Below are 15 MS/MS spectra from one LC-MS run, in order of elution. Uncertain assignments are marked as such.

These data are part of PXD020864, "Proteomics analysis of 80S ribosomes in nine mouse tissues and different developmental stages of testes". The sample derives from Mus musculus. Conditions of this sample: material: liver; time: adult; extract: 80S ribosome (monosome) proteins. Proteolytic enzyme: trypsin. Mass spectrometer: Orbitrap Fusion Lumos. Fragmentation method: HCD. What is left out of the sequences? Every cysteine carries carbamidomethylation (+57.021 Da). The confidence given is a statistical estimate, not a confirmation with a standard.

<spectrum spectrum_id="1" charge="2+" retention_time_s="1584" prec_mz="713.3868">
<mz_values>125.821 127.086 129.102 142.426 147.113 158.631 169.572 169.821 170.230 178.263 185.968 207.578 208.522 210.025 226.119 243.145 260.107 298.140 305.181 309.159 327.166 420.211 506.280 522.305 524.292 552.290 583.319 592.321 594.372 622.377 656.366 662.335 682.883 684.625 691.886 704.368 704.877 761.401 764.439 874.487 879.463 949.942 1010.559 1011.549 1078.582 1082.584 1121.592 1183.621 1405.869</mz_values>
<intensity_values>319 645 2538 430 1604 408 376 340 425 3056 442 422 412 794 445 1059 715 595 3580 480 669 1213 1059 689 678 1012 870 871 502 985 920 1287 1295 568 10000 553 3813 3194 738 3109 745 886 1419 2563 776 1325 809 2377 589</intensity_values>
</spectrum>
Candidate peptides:
* [Carbamyl]-AKTAHIVLEDGTK	0.80
* another sequence or form	0.20
Precursor neutral mass: 1424.759 Da
Peak labels:
| m/z | ion |
|---|---|
| 147.113 | y1 |
| 305.181 | y3 |
| 420.211 | y4 |
| 662.335 | y6 |
| 761.401 | y7 |
| 874.487 | y8 |
| 1011.549 | y9 |
| 506.280 | y9++ |
| 1082.584 | y10 |
| 1183.621 | y11 |
| 592.321 | y11++ |
| 656.366 | y12++ |
| 243.145 | b2 |
| 552.290 | b5 |
| 764.439 | b7 |
| 1121.592 | b10 |
| 129.102 | y1-H2O |
| 583.319 | y11-H2O++ |
| 226.119 | b2-NH3 |
| 327.166 | b3-NH3 |
| 524.292 | a5 |
| 704.877 | p-NH3++ |

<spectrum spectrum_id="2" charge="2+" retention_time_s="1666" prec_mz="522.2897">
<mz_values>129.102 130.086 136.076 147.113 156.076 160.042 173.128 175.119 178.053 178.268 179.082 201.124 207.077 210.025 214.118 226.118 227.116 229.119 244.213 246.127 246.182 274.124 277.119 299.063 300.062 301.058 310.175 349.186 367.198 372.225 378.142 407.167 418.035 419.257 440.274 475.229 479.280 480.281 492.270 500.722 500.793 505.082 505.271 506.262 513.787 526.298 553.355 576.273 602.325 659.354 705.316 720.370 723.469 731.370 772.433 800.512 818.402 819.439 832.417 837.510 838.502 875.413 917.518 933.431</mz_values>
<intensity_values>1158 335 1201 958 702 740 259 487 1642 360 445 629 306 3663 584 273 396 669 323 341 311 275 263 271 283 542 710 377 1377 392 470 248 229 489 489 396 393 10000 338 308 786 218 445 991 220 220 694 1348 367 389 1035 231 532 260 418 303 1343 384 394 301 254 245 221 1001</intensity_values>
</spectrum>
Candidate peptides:
* [Carbamyl]-YNGLIHRK	0.40
* another sequence or form	0.60
Precursor neutral mass: 1042.565 Da
Peak labels:
| m/z | ion |
|---|---|
| 147.113 | y1 |
| 440.274 | y3 |
| 553.355 | y4 |
| 723.469 | y6 |
| 837.510 | y7 |
| 419.257 | y7++ |
| 207.077 | b1 |
| 378.142 | b3 |
| 129.102 | y1-H2O |
| 130.086 | y1-NH3 |
| 179.082 | a1 |
| 136.076 | Y immonium |

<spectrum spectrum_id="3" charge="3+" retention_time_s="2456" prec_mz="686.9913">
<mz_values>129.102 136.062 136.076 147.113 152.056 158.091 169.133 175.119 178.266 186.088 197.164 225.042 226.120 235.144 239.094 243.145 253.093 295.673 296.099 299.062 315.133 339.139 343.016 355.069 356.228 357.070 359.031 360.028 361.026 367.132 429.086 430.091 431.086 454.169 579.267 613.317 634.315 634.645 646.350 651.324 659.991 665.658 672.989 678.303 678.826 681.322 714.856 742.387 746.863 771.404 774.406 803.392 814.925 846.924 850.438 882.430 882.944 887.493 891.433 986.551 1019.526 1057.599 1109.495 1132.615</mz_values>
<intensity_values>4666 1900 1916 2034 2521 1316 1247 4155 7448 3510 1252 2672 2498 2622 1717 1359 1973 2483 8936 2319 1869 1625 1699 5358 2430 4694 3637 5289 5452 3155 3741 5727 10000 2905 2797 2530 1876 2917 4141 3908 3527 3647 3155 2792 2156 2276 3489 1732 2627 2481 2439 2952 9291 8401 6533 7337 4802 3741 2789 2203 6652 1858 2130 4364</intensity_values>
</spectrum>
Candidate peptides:
* [Carbamyl]-DHASIQM[Oxidation]NVAEVDRTTGR	0.35
* another sequence or form	0.65
Precursor neutral mass: 2057.952 Da
Peak labels:
| m/z | ion |
|---|---|
| 175.119 | y1 |
| 295.673 | y5++ |
| 746.863 | y13++ |
| 846.924 | y15++ |
| 882.430 | y16++ |
| 634.315 | y17+++ |
| 296.099 | b2 |
| 367.132 | b3 |
| 454.169 | b4 |
| 158.091 | y1-NH3 |
| 814.925 | y15-CH4SO++ |
| 850.438 | y16-CH4SO++ |
| 339.139 | a3 |
| 665.658 | p-CH4SO+++ |
| 681.322 | p-NH3+++ |
| 634.645 | y17+++ 13C |

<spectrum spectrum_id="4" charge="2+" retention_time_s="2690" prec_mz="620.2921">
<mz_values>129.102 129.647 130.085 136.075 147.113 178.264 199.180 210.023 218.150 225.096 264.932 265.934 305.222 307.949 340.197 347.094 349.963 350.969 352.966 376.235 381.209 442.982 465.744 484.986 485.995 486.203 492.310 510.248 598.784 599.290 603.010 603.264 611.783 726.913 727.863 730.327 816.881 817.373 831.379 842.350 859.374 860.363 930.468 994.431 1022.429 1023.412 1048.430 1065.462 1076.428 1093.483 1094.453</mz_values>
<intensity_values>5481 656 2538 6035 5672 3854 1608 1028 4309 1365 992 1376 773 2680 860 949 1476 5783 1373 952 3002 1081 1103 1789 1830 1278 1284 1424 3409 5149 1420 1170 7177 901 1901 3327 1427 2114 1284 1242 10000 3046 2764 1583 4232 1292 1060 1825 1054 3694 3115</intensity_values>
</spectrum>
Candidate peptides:
* [Carbamyl]-GRNDLMEYAK	0.60
* another sequence or form	0.40
Precursor neutral mass: 1238.570 Da
Peak labels:
| m/z | ion |
|---|---|
| 147.113 | y1 |
| 218.150 | y2 |
| 381.209 | y3 |
| 510.248 | y4 |
| 486.203 | b4 |
| 599.290 | b5 |
| 730.327 | b6 |
| 859.374 | b7 |
| 1022.429 | b8 |
| 1093.483 | b9 |
| 129.102 | y1-H2O |
| 130.085 | y1-NH3 |
| 842.350 | b7-NH3 |
| 1076.428 | b9-NH3 |
| 831.379 | a7 |
| 611.783 | p-NH3++ |
| 136.075 | Y immonium |

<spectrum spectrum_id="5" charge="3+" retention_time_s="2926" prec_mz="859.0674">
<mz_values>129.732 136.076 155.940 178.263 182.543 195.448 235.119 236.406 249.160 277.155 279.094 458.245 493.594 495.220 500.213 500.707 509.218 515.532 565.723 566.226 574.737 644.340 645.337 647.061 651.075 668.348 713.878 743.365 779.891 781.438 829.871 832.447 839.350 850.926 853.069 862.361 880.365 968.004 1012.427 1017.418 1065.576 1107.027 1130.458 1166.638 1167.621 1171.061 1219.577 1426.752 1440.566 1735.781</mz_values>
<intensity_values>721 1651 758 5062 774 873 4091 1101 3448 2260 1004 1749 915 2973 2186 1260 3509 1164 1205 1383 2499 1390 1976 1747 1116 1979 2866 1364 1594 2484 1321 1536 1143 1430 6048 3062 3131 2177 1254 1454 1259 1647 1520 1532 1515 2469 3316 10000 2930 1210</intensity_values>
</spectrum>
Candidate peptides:
* HPEMADQAHMPYTNAVIHEVQR via the M+1 peak	0.90
Bond coverage: 8 of 21 | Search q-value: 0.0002 | Precursor neutral mass: 2574.180 Da (M+1 peak)
Peak labels:
| m/z | ion |
|---|---|
| 668.348 | y5 |
| 781.438 | y6 |
| 1065.576 | y9 |
| 1166.638 | y10 |
| 1426.752 | y12 |
| 713.878 | y12++ |
| 235.119 | b2 |
| 880.365 | b8 |
| 1017.418 | b9 |
| 509.218 | b9++ |
| 574.737 | b10++ |
| 862.361 | b8-H2O |
| 500.213 | b9-H2O++ |
| 500.707 | b9-NH3++ |
| 1130.458 | b10-H2O |
| 565.723 | b10-H2O++ |
| 566.226 | b10-NH3++ |
| 839.350 | b15-NH3++ |
| 853.069 | p-NH3+++ |
| 136.076 | Y immonium |

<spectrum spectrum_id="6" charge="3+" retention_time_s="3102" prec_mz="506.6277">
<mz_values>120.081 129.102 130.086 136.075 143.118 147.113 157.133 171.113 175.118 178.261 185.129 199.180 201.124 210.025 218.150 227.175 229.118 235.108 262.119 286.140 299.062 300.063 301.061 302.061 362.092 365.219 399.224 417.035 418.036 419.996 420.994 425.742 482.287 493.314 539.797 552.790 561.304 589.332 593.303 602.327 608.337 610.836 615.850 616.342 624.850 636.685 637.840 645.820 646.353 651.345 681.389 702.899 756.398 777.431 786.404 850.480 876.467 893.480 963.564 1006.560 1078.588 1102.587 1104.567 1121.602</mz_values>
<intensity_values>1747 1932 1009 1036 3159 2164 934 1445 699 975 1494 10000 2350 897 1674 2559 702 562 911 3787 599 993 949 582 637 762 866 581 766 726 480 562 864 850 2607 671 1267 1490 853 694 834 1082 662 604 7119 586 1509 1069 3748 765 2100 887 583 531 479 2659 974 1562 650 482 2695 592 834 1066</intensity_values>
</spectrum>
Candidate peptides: unidentified
Precursor neutral mass: 1516.861 Da

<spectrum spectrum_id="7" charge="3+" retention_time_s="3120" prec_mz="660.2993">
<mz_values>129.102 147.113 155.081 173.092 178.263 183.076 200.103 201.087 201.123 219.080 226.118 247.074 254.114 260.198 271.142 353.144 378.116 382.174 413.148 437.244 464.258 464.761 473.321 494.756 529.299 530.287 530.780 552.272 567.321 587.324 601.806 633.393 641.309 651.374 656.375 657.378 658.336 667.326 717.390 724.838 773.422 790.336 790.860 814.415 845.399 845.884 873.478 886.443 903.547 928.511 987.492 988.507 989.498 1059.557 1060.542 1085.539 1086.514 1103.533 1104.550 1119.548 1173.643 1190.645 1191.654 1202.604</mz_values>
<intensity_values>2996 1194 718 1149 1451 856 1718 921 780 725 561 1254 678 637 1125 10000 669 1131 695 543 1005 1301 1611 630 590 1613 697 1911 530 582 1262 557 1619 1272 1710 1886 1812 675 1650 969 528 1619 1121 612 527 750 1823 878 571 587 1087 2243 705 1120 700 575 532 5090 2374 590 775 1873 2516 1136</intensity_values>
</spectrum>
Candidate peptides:
* EAAQMDMVN[Deamidated]DGVEDLRGK	0.99
Bond coverage: 10 of 17 | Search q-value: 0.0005 | Protein: Glutathione S-transferase P 1 (Gstp1, P19157) | Precursor neutral mass: 1977.876 Da
Peak labels:
| m/z | ion |
|---|---|
| 147.113 | y1 |
| 473.321 | y4 |
| 717.390 | y6 |
| 873.478 | y8 |
| 437.244 | y8++ |
| 988.507 | y9 |
| 494.756 | y9++ |
| 1103.533 | y10 |
| 552.272 | y10++ |
| 1202.604 | y11 |
| 601.806 | y11++ |
| 667.326 | y12++ |
| 724.838 | y13++ |
| 201.087 | b2 |
| 129.102 | y1-H2O |
| 1086.514 | y10-NH3 |
| 183.076 | b2-H2O |
| 254.114 | b3-H2O |
| 382.174 | b4-H2O |
| 173.092 | a2 |
| 271.142 | internal AAQ |
| 378.116 | internal MDM |

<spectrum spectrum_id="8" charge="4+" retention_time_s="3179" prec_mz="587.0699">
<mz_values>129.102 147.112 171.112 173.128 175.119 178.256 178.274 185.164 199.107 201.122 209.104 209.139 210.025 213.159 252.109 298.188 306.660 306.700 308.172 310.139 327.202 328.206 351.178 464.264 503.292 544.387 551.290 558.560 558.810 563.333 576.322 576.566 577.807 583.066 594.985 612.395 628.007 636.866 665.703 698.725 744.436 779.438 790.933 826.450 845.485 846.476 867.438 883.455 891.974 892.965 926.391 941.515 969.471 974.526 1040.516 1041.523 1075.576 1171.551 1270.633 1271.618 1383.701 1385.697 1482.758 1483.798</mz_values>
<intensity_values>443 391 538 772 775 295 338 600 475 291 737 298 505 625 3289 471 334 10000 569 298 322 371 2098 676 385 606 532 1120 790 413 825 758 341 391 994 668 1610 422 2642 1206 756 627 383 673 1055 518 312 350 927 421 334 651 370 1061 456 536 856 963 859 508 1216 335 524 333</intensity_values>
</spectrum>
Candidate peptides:
* [Carbamyl]-AHVIVMAATNRPNSIDPALRR	0.35
* another sequence or form	0.65
Precursor neutral mass: 2344.250 Da
Peak labels:
| m/z | ion |
|---|---|
| 175.119 | y1 |
| 612.395 | y5 |
| 306.700 | y5++ |
| 790.933 | y14++ |
| 826.450 | y15++ |
| 891.974 | y16++ |
| 594.985 | y16+++ |
| 941.515 | y17++ |
| 628.007 | y17+++ |
| 665.703 | y18+++ |
| 698.725 | y19+++ |
| 558.560 | y20++++ |
| 252.109 | b2 |
| 351.178 | b3 |
| 464.264 | b4 |
| 563.333 | b5 |
| 867.438 | b16++ |
| 298.188 | y5-NH3++ |
| 883.455 | y16-NH3++ |
| 173.128 | internal SI-CO |
| 185.164 | internal VI-CO |
| 201.122 | internal SI |
| 213.159 | internal VI |
| 558.810 | y20++++ 13C |

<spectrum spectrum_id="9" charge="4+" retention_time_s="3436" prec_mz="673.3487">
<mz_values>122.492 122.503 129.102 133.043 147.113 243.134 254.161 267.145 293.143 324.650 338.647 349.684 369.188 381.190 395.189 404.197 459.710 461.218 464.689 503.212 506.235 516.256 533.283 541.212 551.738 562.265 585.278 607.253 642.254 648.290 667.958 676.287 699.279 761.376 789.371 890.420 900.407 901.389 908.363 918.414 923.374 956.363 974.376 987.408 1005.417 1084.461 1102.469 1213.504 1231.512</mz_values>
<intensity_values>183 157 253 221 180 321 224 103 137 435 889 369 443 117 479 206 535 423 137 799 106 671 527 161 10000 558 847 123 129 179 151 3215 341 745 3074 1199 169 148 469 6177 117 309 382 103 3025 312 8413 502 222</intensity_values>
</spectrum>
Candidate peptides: unknown
Precursor neutral mass: 2689.366 Da

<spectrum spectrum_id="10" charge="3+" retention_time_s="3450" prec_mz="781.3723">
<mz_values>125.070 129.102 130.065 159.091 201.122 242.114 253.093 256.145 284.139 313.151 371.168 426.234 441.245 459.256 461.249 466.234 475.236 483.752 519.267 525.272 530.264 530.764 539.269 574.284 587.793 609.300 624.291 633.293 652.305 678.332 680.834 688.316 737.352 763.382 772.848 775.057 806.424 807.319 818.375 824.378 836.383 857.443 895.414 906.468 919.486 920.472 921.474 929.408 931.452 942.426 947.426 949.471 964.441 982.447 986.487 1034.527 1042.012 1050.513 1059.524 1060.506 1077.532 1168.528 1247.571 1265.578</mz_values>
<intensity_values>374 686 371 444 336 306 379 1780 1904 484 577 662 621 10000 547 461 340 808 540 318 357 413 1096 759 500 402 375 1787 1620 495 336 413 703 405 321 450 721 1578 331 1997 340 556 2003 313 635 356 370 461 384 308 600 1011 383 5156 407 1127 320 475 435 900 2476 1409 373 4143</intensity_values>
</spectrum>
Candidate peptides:
* DIK[Carbamyl]HDPSLQPWSASYDPGSAK	0.35
* [Carbamyl]-DIKHDPSLQPWSASYDPGSAK	0.35
* another sequence or form	0.30
The doubt is over which residue is modified.
Precursor neutral mass: 2341.095 Da
Peak labels for the leading candidate:
| m/z | ion |
|---|---|
| 459.256 | y5 |
| 574.284 | y6 |
| 737.352 | y7 |
| 824.378 | y8 |
| 895.414 | y9 |
| 982.447 | y10 |
| 1168.528 | y11 |
| 1265.578 | y12 |
| 633.293 | y12++ |
| 652.305 | b5 |
| 836.383 | b7 |
| 949.471 | b8 |
| 475.236 | b8++ |
| 1077.532 | b9 |
| 539.269 | b9++ |
| 587.793 | b10++ |
| 680.834 | b11++ |
| 942.426 | b16++ |
| 129.102 | y1-H2O |
| 441.245 | y5-H2O |
| 964.441 | y10-H2O |
| 1247.571 | y12-H2O |
| 624.291 | y12-H2O++ |
| 688.316 | y13-H2O++ |
| 519.267 | b4-H2O |
| 818.375 | b7-H2O |
| 466.234 | b8-H2O++ |
| 1059.524 | b9-H2O |
| 1060.506 | b9-NH3 |
| 530.264 | b9-H2O++ |
| 201.122 | a2 |
| 921.474 | a8 |
| 242.114 | internal PGS |
| 253.093 | internal HD |
| 256.145 | internal PW-CO |
| 284.139 | internal PW |
| 313.151 | internal PGSA |
| 371.168 | internal PWS |
| 426.234 | internal PSLQ |
| 159.091 | W immonium |
| 530.764 | b9-H2O++ 13C |

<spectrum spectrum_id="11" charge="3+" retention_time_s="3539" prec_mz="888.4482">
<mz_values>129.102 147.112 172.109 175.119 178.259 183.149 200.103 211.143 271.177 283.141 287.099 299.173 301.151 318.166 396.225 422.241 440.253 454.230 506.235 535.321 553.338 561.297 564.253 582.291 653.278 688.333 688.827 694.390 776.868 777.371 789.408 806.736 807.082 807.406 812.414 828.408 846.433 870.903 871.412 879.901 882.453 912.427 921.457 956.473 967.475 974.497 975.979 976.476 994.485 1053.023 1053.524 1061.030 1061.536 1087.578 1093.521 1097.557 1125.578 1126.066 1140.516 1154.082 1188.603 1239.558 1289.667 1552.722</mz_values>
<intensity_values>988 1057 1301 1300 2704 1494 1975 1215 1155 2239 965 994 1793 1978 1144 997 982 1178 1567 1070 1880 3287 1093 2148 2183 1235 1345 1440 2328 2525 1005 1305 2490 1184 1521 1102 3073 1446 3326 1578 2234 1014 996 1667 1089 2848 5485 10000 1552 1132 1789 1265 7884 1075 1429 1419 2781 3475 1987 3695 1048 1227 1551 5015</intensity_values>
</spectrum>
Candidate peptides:
* QATLGAGLPISTPCTTVNKVCASGMK via the M+1 peak	0.90
Bond coverage: 9 of 25 | Precursor neutral mass: 2662.323 Da (M+1 peak)
Peak labels:
| m/z | ion |
|---|---|
| 147.112 | y1 |
| 653.278 | y6 |
| 994.485 | y9 |
| 1552.722 | y14 |
| 776.868 | y14++ |
| 870.903 | y16++ |
| 975.979 | y18++ |
| 1061.030 | y20++ |
| 200.103 | b2 |
| 301.151 | b3 |
| 129.102 | y1-H2O |
| 976.476 | y9-H2O |
| 967.475 | y18-NH3++ |
| 283.141 | b3-H2O |
| 396.225 | b4-H2O |
| 454.230 | b5-NH3 |
| 582.291 | b7-NH3 |
| 694.390 | b8-H2O |
| 172.109 | a2 |
| 882.453 | p-NH3+++ |
| 299.173 | internal LGAG |
| 777.371 | y14++ 13C |
| 871.412 | y16++ 13C |
| 1061.536 | y20++ 13C |

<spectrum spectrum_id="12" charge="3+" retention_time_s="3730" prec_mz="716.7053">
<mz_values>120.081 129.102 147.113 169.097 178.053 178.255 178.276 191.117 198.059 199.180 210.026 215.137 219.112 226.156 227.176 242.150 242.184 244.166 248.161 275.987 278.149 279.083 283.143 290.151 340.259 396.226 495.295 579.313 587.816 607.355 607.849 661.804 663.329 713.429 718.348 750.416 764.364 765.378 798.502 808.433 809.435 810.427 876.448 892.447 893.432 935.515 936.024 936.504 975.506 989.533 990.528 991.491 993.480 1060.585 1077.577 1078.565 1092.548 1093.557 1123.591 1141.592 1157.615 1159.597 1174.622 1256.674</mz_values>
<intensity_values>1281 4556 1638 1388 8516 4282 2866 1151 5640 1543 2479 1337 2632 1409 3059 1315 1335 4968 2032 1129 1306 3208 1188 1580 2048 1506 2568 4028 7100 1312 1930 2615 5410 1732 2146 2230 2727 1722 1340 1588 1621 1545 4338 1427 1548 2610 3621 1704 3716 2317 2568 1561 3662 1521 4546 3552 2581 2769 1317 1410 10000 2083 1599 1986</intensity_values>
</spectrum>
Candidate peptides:
* MM[Oxidation]SN[Deamidated]GILKVPAINVNDSVTK	0.55
* M[Oxidation]MSN[Deamidated]GILKVPAINVNDSVTK	0.30
* another sequence or form	0.15
The doubt is over which residue is modified.
Precursor neutral mass: 2147.094 Da
Peak labels for the leading candidate:
| m/z | ion |
|---|---|
| 147.113 | y1 |
| 248.161 | y2 |
| 663.329 | y6 |
| 876.448 | y8 |
| 989.533 | y9 |
| 1157.615 | y11 |
| 579.313 | y11++ |
| 1256.674 | y12 |
| 935.515 | y18++ |
| 279.083 | b2 |
| 991.491 | b9 |
| 1159.597 | b11 |
| 129.102 | y1-H2O |
| 1141.592 | b11-H2O |
| 892.447 | b17-H2O++ |
| 396.226 | internal PAIN |
| 495.295 | internal PAINV |
| 936.024 | y18++ 13C |

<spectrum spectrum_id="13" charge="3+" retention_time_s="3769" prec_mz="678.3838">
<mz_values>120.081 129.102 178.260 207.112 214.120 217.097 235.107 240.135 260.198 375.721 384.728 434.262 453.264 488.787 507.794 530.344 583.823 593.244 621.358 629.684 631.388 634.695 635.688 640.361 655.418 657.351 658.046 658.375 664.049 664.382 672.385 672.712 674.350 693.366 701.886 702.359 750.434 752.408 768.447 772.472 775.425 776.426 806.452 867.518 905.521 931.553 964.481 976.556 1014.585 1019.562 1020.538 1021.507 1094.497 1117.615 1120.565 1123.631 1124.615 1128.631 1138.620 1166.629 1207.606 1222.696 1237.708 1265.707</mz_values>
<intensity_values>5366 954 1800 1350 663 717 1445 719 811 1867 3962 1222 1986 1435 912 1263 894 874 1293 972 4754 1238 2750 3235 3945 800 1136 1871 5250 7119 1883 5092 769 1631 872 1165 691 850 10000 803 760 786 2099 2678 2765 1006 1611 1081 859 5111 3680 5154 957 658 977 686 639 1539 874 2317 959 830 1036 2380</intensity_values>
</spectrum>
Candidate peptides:
* [Carbamyl]-APIRPDIVNFVHTNLRK	0.45
* another sequence or form	0.55
Precursor neutral mass: 2032.130 Da
Peak labels:
| m/z | ion |
|---|---|
| 530.344 | y4 |
| 631.388 | y5 |
| 768.447 | y6 |
| 384.728 | y6++ |
| 867.518 | y7 |
| 434.262 | y7++ |
| 1014.585 | y8 |
| 507.794 | y8++ |
| 1128.631 | y9 |
| 693.366 | b6 |
| 806.452 | b7 |
| 905.521 | b8 |
| 453.264 | b8++ |
| 1019.562 | b9 |
| 1166.629 | b10 |
| 583.823 | b10++ |
| 1265.707 | b11 |
| 701.886 | b12++ |
| 752.408 | b13++ |
| 129.102 | y1-H2O |
| 750.434 | y6-H2O |
| 375.721 | y6-H2O++ |
| 1237.708 | a11 |
| 672.385 | p-H2O+++ |
| 672.712 | p-NH3+++ |
| 214.120 | internal VN |
| 120.081 | F immonium |

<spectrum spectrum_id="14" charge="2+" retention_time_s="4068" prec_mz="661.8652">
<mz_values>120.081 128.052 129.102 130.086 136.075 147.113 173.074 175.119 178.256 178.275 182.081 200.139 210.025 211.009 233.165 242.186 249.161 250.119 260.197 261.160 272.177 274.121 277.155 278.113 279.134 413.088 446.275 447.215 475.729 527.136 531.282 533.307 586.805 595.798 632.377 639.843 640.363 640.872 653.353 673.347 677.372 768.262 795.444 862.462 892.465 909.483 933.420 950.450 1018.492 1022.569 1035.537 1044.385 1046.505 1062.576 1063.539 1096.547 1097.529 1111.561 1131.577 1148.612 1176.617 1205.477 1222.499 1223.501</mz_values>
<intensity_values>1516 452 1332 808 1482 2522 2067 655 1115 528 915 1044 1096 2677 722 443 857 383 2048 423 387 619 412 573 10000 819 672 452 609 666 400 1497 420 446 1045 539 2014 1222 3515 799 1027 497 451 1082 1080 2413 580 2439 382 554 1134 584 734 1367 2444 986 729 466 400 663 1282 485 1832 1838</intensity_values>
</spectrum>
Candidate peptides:
* [Carbamyl]-RTPFGAYGGLLK	0.65
* another sequence or form	0.35
Precursor neutral mass: 1321.716 Da
Peak labels:
| m/z | ion |
|---|---|
| 147.113 | y1 |
| 260.197 | y2 |
| 1022.569 | y10 |
| 673.347 | b6 |
| 447.215 | b8++ |
| 950.450 | b9 |
| 475.729 | b9++ |
| 1063.539 | b10 |
| 1176.617 | b11 |
| 129.102 | y1-H2O |
| 130.086 | y1-NH3 |
| 242.186 | y2-H2O |
| 933.420 | b9-NH3 |
| 1046.505 | b10-NH3 |
| 1035.537 | a10 |
| 653.353 | p-NH3++ |
| 278.113 | internal YGG |
| 120.081 | F immonium |
| 136.075 | Y immonium |

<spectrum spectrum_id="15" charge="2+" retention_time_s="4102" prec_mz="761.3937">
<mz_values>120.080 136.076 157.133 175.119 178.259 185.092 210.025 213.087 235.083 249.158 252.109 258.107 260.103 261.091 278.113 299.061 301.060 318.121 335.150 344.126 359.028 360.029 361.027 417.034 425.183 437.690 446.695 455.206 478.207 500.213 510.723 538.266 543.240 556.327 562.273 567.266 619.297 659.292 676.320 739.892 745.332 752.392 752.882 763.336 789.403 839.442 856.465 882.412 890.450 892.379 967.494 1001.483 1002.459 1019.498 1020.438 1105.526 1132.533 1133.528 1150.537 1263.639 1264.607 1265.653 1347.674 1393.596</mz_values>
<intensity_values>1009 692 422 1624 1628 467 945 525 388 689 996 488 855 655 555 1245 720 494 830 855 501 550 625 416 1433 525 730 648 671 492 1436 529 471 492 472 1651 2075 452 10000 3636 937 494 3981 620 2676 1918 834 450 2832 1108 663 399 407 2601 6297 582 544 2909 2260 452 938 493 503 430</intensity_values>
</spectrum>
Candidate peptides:
* [Carbamyl]-SFFLQPGERLER	0.70
* another sequence or form	0.30
Precursor neutral mass: 1520.773 Da
Peak labels:
| m/z | ion |
|---|---|
| 175.119 | y1 |
| 856.465 | y7 |
| 278.113 | b2 |
| 425.183 | b3 |
| 538.266 | b4 |
| 1347.674 | b11 |
| 556.327 | y4-NH3 |
| 839.442 | y7-NH3 |
| 967.494 | y8-NH3 |
| 260.103 | b2-H2O |
| 752.392 | p-H2O++ |
| 752.882 | p-NH3++ |
| 120.080 | F immonium |